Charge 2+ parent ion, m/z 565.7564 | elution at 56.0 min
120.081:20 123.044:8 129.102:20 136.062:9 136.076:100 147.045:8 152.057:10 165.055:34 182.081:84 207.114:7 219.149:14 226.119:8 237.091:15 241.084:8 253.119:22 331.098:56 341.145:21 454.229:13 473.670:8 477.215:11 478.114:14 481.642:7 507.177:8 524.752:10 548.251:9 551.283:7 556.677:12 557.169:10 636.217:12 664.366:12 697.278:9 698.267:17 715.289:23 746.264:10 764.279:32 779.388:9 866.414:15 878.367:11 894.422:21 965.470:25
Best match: IPQDPIDDAM(+15.99)
Reliability: 90%
Modified residues: oxidation on M10; Chemical formula: C47H75N11O19S; Monoisotopic mass: 1129.4961 Da; Mass error: +1.9 ppm; Share of listed intensity explained: 10%; From protein: SH3 domain and tetratricopeptide repeat-containing protein 1 (SH3TC1, Q8TE82); Residues: 285-294; Species: Homo sapiens
Interpreted peaks:
894.422,b8
237.091,y2
454.229,b4
664.366,b6
779.388,b7
551.283,b5

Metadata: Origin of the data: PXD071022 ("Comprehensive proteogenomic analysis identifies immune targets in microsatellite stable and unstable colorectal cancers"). Origin (species): Homo sapiens. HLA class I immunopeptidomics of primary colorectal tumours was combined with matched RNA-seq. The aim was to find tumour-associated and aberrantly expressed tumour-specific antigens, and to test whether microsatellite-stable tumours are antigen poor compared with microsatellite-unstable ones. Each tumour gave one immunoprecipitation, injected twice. Sample conditions: material: primary tumor tissue (rectum); clinical group: rectum adenocarcinoma; extract: HLA class I peptides (W6/32 immunoprecipitation). Keep in mind that nobody digested this sample with a protease before measuring it. The mass spectrometer was Orbitrap Ascend.